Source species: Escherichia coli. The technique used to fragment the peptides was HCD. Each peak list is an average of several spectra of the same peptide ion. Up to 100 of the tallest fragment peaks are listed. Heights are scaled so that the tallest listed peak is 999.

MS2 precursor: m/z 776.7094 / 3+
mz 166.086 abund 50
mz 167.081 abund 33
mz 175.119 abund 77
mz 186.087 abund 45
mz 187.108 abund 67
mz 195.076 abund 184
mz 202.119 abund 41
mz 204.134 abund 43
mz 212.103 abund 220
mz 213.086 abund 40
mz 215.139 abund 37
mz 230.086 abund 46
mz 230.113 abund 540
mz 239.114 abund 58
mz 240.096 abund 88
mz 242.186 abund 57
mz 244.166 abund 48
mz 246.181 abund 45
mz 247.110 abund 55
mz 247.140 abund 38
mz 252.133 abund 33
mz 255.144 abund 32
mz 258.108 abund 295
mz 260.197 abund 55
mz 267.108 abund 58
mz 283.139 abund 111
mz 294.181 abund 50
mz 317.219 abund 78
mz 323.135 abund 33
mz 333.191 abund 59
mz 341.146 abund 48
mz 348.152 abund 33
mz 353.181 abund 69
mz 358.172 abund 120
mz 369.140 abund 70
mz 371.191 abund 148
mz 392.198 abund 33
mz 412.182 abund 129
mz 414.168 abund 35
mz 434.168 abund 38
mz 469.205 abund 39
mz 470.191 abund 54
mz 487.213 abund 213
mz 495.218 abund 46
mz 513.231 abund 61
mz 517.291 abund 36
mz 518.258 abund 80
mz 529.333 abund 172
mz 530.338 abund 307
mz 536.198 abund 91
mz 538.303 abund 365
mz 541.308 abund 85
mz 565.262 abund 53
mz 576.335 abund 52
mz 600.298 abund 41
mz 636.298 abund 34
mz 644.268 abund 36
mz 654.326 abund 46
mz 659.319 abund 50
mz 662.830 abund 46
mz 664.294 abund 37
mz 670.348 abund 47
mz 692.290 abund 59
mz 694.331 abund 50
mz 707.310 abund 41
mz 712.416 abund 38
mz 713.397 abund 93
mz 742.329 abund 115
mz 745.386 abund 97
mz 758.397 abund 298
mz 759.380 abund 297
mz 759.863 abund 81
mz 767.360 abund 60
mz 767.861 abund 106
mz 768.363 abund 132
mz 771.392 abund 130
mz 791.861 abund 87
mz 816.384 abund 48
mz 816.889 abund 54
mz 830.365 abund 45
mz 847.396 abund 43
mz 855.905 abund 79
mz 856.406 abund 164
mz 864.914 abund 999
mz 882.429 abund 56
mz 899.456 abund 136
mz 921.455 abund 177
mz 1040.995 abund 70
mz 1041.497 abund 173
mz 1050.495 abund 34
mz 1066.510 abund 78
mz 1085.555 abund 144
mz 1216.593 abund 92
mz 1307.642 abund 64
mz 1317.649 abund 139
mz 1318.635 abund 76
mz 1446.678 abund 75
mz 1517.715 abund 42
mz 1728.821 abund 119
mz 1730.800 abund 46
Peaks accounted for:
ion	m/z
y15++	864.914
b2	230.113
int(QE)	258.108
b2-H2O	212.103
b4	487.213
y16++	921.455
y18-NH3++	1041.497
y15-NH3++	856.406
int(QEI)	371.191
y9	1085.555
y11	1317.649
y8	899.456
y7	771.392
int(PNAE)	412.182
b3	358.172
y15	1728.821
int(PNA)	283.139
y10	1216.593
int(QE-H2O)	240.096
y5	541.308
y15-H2O++	855.905
y3	317.219
y11 isotope	1318.635
y12	1446.678
y18-H2O++	1040.995
int(QEI-H2O)	353.181
int(PNAET)	513.231
b8	882.429
y14++ isotope	816.889
b4-NH3	470.191
y11++	659.319
b3-NH3	341.146
y14++	816.384
y6	670.348
int(NA)	186.087
y2	246.181
y13	1517.715
a2	202.119
b5	600.298
b2-NH3	213.086
b4-H2O	469.205
int(PNAETM)	644.268
Proposed peptides:
1. TQQEIPNAETMK(cm)QTESHAVK - 99%
Modified residues: carboxymethylation on K12
Calculated monoisotopic mass: 2327.1063 Da
Bond coverage: 16 of 19
From protein: Uridine phosphorylase (udp, P12758)
Residues: 224-243